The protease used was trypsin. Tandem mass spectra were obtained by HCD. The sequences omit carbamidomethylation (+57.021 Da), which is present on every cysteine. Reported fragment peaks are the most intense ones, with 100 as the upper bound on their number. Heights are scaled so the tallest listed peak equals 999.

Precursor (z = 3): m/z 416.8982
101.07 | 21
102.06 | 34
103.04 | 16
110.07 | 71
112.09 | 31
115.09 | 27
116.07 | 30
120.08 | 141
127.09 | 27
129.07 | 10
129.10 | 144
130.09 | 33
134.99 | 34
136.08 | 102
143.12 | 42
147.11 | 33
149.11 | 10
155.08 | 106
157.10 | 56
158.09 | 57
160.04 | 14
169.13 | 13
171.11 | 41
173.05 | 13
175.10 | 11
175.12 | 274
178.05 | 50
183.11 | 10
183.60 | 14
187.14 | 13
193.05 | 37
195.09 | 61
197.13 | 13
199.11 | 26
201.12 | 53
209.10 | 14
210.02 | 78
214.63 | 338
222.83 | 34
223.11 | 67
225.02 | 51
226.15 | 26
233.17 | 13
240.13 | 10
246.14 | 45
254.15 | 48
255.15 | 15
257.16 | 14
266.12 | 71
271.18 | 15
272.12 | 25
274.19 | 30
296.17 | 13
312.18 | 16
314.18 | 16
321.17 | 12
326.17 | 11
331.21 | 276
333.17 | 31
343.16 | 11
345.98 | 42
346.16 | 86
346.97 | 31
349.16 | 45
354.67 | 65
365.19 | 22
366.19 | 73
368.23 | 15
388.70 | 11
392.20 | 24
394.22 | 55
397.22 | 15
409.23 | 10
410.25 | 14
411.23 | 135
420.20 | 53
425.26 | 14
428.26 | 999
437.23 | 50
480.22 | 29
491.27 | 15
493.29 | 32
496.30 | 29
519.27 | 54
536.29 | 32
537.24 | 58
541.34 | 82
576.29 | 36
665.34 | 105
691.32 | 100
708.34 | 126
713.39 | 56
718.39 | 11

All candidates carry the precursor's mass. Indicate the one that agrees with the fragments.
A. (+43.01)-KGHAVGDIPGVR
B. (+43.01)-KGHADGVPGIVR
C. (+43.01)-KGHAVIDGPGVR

A, i.e. (+43.01)-KGHAVGDIPGVR. Ion matches (b and y): 14 for A, 9 for B and 10 for C.

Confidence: 99%
Ion assignments:
y1 175.12
y2 274.19
y3 331.21
y4 428.26
y4++ 214.63
y5 541.34
y5++ 271.18
y7 713.39
b3 366.19
b3++ 183.60
b4 437.23
b5 536.29
b7 708.34
b7++ 354.67
y1-NH3 158.09
y2-NH3 257.16
y3-NH3 314.18
y4-H2O 410.25
y4-NH3 411.23
b3-NH3 349.16
b4-NH3 420.20
b5-NH3 519.27
b6-NH3 576.29
b7-NH3 691.32
b7-NH3++ 346.16
internal-PG-CO 127.09
internal-VG-CO 129.10
internal-AV-CO 143.12
internal-PG 155.08
internal-VG 157.10
internal-AV 171.11
internal-GD 173.05
internal-GH 195.09
internal-HA 209.10
internal-PGV 254.15
internal-GHA 266.12
internal-VGD 272.12
internal-AVGD 343.16
internal-GHAV 365.19
H immonium 110.07
R-NH3 immonium 112.09